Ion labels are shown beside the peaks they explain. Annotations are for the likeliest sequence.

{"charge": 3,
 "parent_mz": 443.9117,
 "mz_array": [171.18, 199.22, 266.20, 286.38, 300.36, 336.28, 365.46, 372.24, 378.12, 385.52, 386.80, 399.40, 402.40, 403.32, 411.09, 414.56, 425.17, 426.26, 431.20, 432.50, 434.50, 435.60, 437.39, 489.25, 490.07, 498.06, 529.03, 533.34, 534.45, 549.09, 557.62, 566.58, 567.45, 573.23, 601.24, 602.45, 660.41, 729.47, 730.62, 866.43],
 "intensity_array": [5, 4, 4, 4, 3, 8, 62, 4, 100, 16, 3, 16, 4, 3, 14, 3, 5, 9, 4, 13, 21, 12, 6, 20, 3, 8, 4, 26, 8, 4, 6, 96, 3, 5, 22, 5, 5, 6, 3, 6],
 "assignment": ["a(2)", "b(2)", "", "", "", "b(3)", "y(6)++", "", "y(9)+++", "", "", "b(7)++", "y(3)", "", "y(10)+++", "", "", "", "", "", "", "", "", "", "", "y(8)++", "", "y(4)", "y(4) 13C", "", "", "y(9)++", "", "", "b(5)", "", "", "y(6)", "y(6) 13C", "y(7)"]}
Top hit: VVHQHPVMLNR
How sure: near certain
Lower-ranked matches: none
Elemental formula: C58H96N20O14S | Mass error: -0.2 ppm | Backbone bonds with an ion: 7 of 10 | Observed mass: 1328.713 Da | Stretches of unproven order: P6-V7, L9-R11

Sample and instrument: Species listed for the study: Bathymodiolus thermophilus and Bathymodiolus azoricus. Experimental condition: material: gill tissue. Enzymatic digestion was performed using trypsin. Expect fragment mass errors of up to 0.5 m/z.